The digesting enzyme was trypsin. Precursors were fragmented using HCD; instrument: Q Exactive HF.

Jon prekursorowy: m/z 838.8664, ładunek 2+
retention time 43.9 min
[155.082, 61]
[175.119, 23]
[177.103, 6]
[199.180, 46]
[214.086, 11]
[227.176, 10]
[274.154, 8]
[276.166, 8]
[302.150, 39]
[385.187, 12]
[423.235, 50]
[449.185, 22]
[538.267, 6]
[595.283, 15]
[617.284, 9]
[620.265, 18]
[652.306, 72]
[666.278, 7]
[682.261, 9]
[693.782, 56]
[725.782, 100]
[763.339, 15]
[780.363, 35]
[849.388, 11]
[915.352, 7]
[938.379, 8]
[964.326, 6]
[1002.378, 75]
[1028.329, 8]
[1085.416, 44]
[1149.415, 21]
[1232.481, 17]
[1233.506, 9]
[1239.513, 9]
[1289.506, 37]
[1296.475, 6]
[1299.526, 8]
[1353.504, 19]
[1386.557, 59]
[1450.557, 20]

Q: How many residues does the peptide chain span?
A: Residue count: 14.

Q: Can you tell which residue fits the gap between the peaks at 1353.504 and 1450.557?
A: Between the peaks lies a gap of 97.053, matching proline (P), for which the residue mass is 97.053.

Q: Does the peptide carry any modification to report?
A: Yes. To be listed: oxidation on M6 and cysteinylation on C7.

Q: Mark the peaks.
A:
ion	m/z
y1	175.12
y2	276.17
y3	423.24
y4	538.27
y5	595.28
y6	652.31
y7	780.36
y8	1002.38
y9	1149.42
y10	1296.48
y11	1353.50
y12	1450.56
y12^2	725.78
b2	227.18
y7-17	763.34
y9-64	1085.42
y10-64	1232.48
y11-64	1289.51
y12-64	1386.56
y12-64^2	693.78
a2	199.18
int. PG	155.08
int. PGF	302.15
int. PGFM[Oxidation]	449.19

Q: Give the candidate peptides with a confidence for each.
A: IIPGFM[Oxidation]C[Cysteinyl]QGGDFTR
Confidence: 90%
Could also be: none in contention

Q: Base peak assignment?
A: m/z 725.782 is labelled y12^2, which refers to the last 12 residues (PGFMCQGGDFTR), charge 2+.

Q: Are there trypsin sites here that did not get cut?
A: None were missed.

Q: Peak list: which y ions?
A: y1, y2, y3, y4, y5, y6, y7, y8, y9, y10, y11 and y12.